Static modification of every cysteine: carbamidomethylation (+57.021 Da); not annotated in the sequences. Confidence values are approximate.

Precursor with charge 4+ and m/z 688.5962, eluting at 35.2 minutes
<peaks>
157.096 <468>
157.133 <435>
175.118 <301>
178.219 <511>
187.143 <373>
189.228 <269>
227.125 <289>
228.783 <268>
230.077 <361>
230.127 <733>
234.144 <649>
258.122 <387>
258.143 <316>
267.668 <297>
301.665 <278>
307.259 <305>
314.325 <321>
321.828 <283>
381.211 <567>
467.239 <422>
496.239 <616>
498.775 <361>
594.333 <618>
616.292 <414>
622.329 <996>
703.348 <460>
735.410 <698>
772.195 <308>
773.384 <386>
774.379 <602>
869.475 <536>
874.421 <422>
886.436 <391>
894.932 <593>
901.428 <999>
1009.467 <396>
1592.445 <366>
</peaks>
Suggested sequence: GVNTHLILDGSSGKDDIKEYLDFSK (fairly high, 90%)
Modifications: none
Formula: C121H191N31O42
Mass error: -7.5 ppm
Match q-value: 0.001
Organism: Flavobacterium johnsoniae
Order taken from the database: G1-V2, N3-L6, L8-D9, G10-K18, E19-L21, S24-K25
Ion assignments:
  157.096 b(2)
  234.144 y(2)
  381.211 y(3)
  496.239 y(4)
  594.333 a(6)
  622.329 b(6)
  735.410 b(7)
  894.932 y(16)^2+
  901.428 y(7)

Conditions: Sample from Flavobacterium johnsoniae UW101. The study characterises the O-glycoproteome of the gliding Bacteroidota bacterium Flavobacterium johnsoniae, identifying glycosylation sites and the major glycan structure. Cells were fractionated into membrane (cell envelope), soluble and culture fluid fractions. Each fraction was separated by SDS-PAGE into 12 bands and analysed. Digestion: trypsin. Acquisition was done on Orbitrap Fusion Lumos.